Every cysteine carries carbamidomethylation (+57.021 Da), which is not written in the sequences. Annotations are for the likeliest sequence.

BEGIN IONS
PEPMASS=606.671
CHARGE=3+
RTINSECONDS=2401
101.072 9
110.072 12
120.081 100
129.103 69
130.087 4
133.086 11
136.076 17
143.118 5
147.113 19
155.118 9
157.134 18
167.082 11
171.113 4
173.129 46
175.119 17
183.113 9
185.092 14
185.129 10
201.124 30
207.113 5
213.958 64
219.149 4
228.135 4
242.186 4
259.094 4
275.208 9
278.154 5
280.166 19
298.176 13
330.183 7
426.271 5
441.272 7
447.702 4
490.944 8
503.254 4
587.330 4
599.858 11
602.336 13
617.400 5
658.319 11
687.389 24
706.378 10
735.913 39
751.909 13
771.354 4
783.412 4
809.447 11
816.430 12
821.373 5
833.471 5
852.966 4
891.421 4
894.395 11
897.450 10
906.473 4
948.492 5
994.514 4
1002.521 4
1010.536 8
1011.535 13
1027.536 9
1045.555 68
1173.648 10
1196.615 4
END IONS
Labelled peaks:
147.113	y1 +K
275.208	y2 +K
617.400	y5 +QTL
833.471	y7 +TD
948.492	y8 +D
1045.555	y9 +P
1173.648	y10 +K
587.330	y10++
687.389	y12++ +SI
735.913	y13++ +P
490.944	y13+++
809.447	y14++ +F
852.966	y15++ +S
201.124	b2 +LS
129.103	y1-H2O
130.087	y1-NH3
1027.536	y9-H2O
183.113	b2-H2O
330.183	b3-H2O
173.129	a2
167.082	int PS-H2O
185.092	int PS
242.186	int IK
280.166	int PSI-H2O
298.176	int PSI
426.271	int PSIK
101.072	imm(Q)
120.081	imm(F)
Matches: {"LSFPSIKPDTDQTLKK": "99%"}
Molecular formula: C82H136N20O26
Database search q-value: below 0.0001
Protein match: Zinc finger protein ubi-d4 (DPF2, Q92785)
Species: Homo sapiens
Observed mass: 1816.991 Da
Order not fixed by the main ion series: S5-I6, T10-D11, Q12-L14

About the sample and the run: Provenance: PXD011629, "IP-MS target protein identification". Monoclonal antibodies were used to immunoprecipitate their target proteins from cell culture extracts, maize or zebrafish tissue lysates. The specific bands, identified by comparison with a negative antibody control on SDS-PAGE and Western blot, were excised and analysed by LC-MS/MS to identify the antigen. Sample conditions: material: SDS-PAGE gel band of immunoprecipitate; treatment: immunoprecipitation with monoclonal antibody; extract: antibody pull-down, in-gel digest. Digestion: trypsin. MS2 fragmentation method: HCD.